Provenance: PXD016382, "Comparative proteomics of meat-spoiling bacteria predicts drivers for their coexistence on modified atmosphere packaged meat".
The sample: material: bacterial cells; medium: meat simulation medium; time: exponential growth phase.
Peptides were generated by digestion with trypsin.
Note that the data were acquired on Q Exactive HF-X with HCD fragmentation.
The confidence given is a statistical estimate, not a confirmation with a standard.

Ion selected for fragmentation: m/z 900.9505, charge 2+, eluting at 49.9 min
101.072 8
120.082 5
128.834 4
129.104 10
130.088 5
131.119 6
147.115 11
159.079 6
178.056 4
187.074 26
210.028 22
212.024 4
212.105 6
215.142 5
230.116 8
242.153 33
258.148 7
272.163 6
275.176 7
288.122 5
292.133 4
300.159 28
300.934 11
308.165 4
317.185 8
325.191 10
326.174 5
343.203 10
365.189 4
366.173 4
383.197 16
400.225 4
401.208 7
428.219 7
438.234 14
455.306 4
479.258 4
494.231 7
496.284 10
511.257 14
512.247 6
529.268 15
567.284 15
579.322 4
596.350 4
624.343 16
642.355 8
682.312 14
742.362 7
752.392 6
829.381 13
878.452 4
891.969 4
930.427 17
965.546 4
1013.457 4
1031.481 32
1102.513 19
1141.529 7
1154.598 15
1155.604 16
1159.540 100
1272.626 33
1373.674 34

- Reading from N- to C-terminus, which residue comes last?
  K = lysine.

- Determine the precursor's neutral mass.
  That works out to 1799.886 Da: (m/z − 1.00728) × 2.

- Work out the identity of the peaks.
  101.072: imm Q, 120.082: imm F, 129.104: y(1)-H2O, 130.088: y(1)-NH3, 147.115: y(1), 159.079: a(2), 187.074: b(2), 212.105: QT-H2O internal, 215.142: TL internal, 230.116: QT internal, 242.153: LQ internal, 258.148: y(2)-NH3, 272.163: a(3), 275.176: y(2), 292.133: YQ internal, 300.159: b(3), 325.191: LQT-H2O internal, 343.203: LQT internal, 400.225: a(4), 428.219: b(4), 511.257: b(5)-H2O, 512.247: b(5)-NH3, 529.268: b(5), 567.284: y(4), 624.343: b(6)-H2O, 642.355: b(6), 682.312: y(5), 742.362: y(13)-H2O²⁺, 829.381: y(6), 930.427: y(7), 1031.481: y(8), 1102.513: y(9), 1141.529: y(10)-H2O, 1159.540: y(10), 1272.626: y(11), 1373.674: y(12)

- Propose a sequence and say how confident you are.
  GELQTLGATTFDEYQK (confident, 99%)

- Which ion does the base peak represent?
  What appears at m/z 1159.540 is y(10), namely the last 10 residues (GATTFDEYQK), charge 1+.